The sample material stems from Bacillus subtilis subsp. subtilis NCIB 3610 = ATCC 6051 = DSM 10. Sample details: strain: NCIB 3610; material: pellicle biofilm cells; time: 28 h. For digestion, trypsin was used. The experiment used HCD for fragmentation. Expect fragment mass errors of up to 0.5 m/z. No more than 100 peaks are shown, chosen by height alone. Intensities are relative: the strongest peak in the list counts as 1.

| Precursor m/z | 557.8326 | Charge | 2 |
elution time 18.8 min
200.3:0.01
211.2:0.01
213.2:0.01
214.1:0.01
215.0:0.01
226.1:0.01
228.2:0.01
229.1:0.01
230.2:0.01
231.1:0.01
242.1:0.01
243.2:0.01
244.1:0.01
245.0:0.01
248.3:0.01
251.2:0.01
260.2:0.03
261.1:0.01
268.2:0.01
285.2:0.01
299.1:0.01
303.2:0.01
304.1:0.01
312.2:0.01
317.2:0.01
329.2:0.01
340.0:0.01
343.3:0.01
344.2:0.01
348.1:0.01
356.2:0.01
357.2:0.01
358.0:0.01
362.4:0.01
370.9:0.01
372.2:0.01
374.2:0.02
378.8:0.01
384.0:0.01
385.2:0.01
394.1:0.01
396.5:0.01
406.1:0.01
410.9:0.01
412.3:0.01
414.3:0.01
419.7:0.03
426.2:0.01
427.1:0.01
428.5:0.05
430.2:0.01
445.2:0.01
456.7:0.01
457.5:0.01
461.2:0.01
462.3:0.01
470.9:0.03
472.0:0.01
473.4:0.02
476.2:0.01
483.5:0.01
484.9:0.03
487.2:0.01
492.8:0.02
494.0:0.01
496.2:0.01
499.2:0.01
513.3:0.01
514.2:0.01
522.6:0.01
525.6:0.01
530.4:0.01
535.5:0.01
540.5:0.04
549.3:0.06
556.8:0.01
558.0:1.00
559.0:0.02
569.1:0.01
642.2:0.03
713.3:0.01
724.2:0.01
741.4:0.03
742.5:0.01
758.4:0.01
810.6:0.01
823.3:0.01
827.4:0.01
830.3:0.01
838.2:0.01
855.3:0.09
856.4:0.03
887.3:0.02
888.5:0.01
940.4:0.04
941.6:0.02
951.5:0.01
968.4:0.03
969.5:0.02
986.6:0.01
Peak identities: {"260.2": "y2", "374.2": "y3", "473.4": "y4", "830.3": "y7", "986.6": "y8", "285.2": "b2", "513.3": "b4", "642.2": "b5", "741.4": "b6", "855.3": "b7", "428.5": "b7++", "968.4": "b8", "243.2": "y2-NH3", "268.2": "b2-NH3", "496.2": "b4-NH3", "951.5": "b8-NH3", "742.5": "b6 isotope", "856.4": "b7 isotope"}
Sequence: KRVEEVNIK
Assignment confidence: 0.99
Modifications: none; Elemental formula: C48H87N15O15; Calculated mass: 1113.6506 Da; Mass error: +0.0 ppm; Matched intensity: 18%; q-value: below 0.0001; Source protein: GTP pyrophosphokinase (relA, O54408); Observed mass: 1113.651 Da; Residues the ladder does not order: V3-E4